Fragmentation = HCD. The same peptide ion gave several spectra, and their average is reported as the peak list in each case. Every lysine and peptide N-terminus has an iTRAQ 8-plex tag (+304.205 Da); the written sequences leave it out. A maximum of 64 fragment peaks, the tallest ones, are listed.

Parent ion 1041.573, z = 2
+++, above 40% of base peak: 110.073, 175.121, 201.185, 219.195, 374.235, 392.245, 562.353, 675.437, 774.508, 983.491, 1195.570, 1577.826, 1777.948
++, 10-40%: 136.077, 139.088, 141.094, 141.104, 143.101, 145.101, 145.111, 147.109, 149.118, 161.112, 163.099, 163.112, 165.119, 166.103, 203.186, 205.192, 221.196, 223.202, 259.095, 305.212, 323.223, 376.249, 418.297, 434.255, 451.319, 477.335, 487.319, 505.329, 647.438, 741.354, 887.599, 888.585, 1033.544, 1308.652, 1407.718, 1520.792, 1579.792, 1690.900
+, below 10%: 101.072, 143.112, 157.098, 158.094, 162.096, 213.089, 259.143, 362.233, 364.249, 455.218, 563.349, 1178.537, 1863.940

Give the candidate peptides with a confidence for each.
SIGLVIPDLENTSYTR
ID confidence: 0.99

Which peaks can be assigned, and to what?
136.077 (Y immonium), 158.094 (y1-NH3), 175.121 (y1), 213.089 (int(PD)), 259.143 (y2-NH3), 305.212 (tag ion), 364.249 (a1), 392.245 (b1), 455.218 (int(PDLE)), 477.335 (a2), 487.319 (b2-H2O), 505.329 (b2), 562.353 (b3), 563.349 (b3 M+1), 647.438 (a4), 675.437 (b4), 741.354 (y6), 774.508 (b5), 887.599 (b6), 983.491 (y8), 1178.537 (y10-NH3), 1195.570 (y10), 1308.652 (y11), 1407.718 (y12), 1520.792 (y13), 1577.826 (y14), 1690.900 (y15)

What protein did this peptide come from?
Catabolite repressor/activator (cra, P0ACP1), residues 63 to 78.

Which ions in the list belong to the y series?
y1, y6, y8, y10, y11, y12, y13, y14 and y15.